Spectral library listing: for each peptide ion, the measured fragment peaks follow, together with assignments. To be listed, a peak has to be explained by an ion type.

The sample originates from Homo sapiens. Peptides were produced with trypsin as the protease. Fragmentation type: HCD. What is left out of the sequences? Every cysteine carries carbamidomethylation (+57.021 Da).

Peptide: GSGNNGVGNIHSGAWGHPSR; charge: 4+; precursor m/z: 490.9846
• 110.072	59 H immonium
• 127.051	22 b2-H2O+
• 145.062	24 b2+
• 159.092	20 W immonium
• 172.073	28 internal GN
• 175.120	31 y1+
• 248.636	12 y4++
• 359.205	100 y3+
• 459.227	96 y13+++
• 477.732	46 y9++
• 511.259	55 y15+++
• 553.286	23 y5+
• 602.797	18 y11++
• 688.338	78 y13++
• 954.455	38 y9+
Estimated confidence: 99%

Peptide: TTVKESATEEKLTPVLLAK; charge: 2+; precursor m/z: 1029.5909
• 129.102	81 y1-H2O+
• 185.092	16 b2-H2O+
• 197.128	13 internal PV
• 218.150	33 y2+
• 228.171	33 internal VK
• 284.161	39 b3-H2O+
• 310.213	41 internal PVL
• 331.235	58 y3+
• 444.319	40 y4+
• 541.299	33 b5-H2O+
• 559.310	65 b5+
• 640.440	98 y6+
• 646.338	39 b6+
• 717.381	32 b7+
• 741.486	42 y7+
• 818.434	13 b8+
• 854.576	36 y8+
• 855.462	13 b16-H2O++
• 864.480	29 b16++
• 879.003	71 y16++
• 921.019	35 b17++
• 928.544	30 y17++
• 929.049	39 y17++ iso1
• 947.474	15 b9+
• 956.533	41 b18++
• 982.672	34 y9+
• 1020.587	100 parent-H2O++
• 1076.523	28 b10+
• 1111.720	32 y10+
• 1204.620	13 b11+
• 1240.758	29 y11+
• 1317.696	31 b12+
• 1341.803	43 y12+
• 1412.828	29 y13+
• 1418.735	29 b13+
• 1499.862	44 y14+
• 1628.934	29 y15+
Estimated confidence: 99%

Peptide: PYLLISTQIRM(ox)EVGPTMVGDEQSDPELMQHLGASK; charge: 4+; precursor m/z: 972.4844
• 136.076	9 Y immonium
• 227.103	10 internal PE
• 233.129	80 a2+
• 261.124	99 b2+
• 362.205	26 y4+
• 374.209	100 b3+
• 459.298	20 a4+
• 475.289	14 y5+
• 487.294	60 b4+
• 600.381	21 b5+
• 605.818	70 y11++
• 612.350	19 y6+
• 706.847	8 y13++
• 731.394	14 b12++
• 740.405	11 y7+
• 780.926	10 b13++
• 781.429	12 b13++ iso1
• 835.395	8 y15++
• 871.448	20 y8+
• 899.489	9 b8-NH3+
• 921.428	14 y17++
• 984.535	14 y9+
• 1096.523	16 y30+++
• 1113.565	10 y10+
• 1135.537	21 y21++
• 1164.045	12 y22++
• 1210.625	78 y11+
• 1325.660	10 y12+
• 1412.697	16 y13+
• 1560.838	10 b13+
Estimated confidence: 99%

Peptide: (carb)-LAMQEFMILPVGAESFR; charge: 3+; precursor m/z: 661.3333
• 101.071	2 Q immonium
• 120.081	9 F immonium
• 129.102	6 a1+
• 169.133	14 internal PV-CO
• 175.118	4 y1+
• 183.149	2 internal LP-CO
• 197.128	5 internal PV
• 211.144	3 internal LP
• 258.109	3 internal QE
• 409.218	3 y3+
• 431.724	21 y8++
• 538.262	3 y4+
• 609.298	5 y5+
• 666.320	35 y6+
• 765.388	13 y7+
• 844.433	2 y8-H2O+
• 862.442	100 y8+
• 894.386	22 b7+
• 975.522	8 y9+
• 1007.468	12 b8+
• 1120.552	3 b9+
Estimated confidence: 99%